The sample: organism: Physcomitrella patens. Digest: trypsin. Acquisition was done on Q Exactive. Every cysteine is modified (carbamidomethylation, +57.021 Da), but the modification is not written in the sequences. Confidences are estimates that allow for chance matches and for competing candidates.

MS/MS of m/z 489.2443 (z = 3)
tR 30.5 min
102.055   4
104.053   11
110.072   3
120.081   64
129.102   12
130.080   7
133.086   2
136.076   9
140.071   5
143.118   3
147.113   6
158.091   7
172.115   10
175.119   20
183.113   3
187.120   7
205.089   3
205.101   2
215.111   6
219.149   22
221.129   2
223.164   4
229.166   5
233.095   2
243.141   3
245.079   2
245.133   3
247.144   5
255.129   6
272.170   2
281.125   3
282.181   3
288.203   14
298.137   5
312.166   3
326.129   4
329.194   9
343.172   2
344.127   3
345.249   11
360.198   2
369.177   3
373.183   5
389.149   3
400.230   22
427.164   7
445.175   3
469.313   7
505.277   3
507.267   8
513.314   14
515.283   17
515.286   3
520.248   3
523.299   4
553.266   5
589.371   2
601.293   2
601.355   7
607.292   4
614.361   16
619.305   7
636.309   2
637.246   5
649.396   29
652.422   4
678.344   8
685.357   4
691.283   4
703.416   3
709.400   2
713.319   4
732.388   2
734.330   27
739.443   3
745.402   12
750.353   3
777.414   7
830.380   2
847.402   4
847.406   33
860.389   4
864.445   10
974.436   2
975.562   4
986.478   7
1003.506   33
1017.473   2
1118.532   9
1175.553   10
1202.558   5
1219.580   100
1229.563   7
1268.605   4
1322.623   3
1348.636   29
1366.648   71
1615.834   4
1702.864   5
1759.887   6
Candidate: VFTDRPNEFNAR, 99%
Modified residues: none | Intensity explained: 48% | Bond coverage: 10 of 11
Ions assigned:
- 102.06: imm E
- 120.08: imm F
- 158.09: y1-NH3
- 175.12: y1
- 219.15: a2
- 247.14: b2
- 343.17: y3-NH3
- 360.20: y3
- 373.18: internal TDR
- 507.27: y4
- 520.25: internal FTDR
- 601.29: y10-H2O++
- 636.31: y5
- 750.35: y6
- 830.38: y7-NH3
- 847.41: y7
- 986.48: y8-NH3
- 1003.51: y8
- 1118.53: y9
- 1202.56: b10-H2O
- 1219.58: y10
- 1348.64: y11-H2O
- 1366.65: y11
Likely also present: ISVYPAEAK [z=2] - y1 147.11, y5 515.28, y6 678.34, y7 777.41, y8 864.45